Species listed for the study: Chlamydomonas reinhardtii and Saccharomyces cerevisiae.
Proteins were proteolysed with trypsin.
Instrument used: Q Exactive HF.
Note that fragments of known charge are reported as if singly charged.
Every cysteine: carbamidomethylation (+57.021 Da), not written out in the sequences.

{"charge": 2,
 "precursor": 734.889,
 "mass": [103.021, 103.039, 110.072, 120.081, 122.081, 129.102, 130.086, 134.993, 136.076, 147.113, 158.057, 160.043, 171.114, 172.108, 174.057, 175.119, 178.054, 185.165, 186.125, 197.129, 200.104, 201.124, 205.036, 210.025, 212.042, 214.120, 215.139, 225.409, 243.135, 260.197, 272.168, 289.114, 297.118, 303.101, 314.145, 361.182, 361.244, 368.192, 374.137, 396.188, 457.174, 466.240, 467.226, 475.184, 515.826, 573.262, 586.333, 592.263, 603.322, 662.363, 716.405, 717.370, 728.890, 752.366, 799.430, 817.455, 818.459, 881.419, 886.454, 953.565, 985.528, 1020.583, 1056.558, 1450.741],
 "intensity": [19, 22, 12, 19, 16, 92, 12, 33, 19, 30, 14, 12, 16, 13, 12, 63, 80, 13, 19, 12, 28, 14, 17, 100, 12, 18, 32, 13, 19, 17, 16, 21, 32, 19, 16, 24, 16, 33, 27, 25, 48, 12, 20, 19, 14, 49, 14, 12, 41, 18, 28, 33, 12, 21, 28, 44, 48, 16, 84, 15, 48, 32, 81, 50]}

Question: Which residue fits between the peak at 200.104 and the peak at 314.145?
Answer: The gap amounts to 114.041; the matching residue is asparagine (N) at residue mass 114.043.

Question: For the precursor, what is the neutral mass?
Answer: Using (m/z − 1.00728) × 2, the mass is 1467.763 Da.

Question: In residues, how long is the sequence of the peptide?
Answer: A total of 14 residues.

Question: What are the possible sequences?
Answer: QANVAVSHAMLATR 99%

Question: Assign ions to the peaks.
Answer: 110.072 is imm H | 172.108 is a2 | 175.119 is y1 | 200.104 is b2 | 297.118 is b3-NH3 | 314.145 is b3 | 396.188 is b4-NH3 | 466.240 is b5-H2O | 467.226 is b5-NH3 | 662.363 is y6 | 799.430 is y7 | 886.454 is y8 | 985.528 is y9 | 1056.558 is y10

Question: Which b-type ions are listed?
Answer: b2 and b3.